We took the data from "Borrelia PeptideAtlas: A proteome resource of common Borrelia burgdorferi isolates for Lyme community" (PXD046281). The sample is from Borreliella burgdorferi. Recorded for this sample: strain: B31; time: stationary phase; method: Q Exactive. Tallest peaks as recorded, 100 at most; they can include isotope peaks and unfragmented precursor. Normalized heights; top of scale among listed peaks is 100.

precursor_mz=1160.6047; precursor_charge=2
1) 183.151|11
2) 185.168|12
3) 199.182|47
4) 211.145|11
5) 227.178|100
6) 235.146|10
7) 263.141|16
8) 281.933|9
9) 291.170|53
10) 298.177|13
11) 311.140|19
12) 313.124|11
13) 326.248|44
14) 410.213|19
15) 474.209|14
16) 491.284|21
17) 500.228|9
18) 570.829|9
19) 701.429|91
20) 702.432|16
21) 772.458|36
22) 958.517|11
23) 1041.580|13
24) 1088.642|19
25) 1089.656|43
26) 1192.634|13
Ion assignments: no assignments
Proposed peptide: no reliable match
Observed mass: 2319.195 Da